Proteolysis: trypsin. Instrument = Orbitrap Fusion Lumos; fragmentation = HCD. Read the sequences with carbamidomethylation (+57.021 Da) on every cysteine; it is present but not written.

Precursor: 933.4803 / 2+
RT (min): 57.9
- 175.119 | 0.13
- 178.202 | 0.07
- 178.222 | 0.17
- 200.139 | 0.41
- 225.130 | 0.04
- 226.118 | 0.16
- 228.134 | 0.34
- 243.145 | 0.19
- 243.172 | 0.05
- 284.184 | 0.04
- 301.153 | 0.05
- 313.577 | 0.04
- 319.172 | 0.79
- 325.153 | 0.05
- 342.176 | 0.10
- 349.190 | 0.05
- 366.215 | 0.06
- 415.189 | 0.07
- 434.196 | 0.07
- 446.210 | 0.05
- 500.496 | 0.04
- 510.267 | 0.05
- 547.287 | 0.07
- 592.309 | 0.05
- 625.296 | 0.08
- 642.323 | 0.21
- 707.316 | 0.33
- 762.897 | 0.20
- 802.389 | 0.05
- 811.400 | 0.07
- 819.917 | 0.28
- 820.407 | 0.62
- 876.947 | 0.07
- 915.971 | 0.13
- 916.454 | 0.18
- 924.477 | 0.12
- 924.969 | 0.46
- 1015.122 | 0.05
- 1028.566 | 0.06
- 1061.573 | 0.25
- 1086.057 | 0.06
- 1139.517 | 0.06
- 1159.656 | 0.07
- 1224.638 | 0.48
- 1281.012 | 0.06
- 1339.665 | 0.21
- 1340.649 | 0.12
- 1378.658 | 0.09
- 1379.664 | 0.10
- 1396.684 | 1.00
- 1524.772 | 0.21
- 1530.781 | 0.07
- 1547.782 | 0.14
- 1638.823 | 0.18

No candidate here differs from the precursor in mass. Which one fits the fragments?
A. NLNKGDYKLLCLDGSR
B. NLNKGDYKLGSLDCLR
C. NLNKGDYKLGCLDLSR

The answer is A.

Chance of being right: 0.99
Assignments: 175.119 [y1], 319.172 [y3], 434.196 [y4], 547.287 [y5], 707.316 [y6], 820.407 [y7], 1061.573 [y9], 1224.638 [y10], 1339.665 [y11], 1396.684 [y12], 1524.772 [y13], 762.897 [y13^2+], 1638.823 [y14], 819.917 [y14^2+], 228.134 [b2], 342.176 [b3], 642.323 [b6], 1159.656 [b10], 1547.782 [b13], 802.389 [y7-H2O], 1378.658 [y12-H2O], 1379.664 [y12-NH3], 811.400 [y14-NH3^2+], 325.153 [b3-NH3], 510.267 [b5-NH3], 625.296 [b6-NH3], 916.454 [b8-NH3], 1530.781 [b13-NH3], 200.139 [a2], 924.477 [precursor-H2O^2+], 924.969 [precursor-NH3^2+], 243.145 [internal-NK]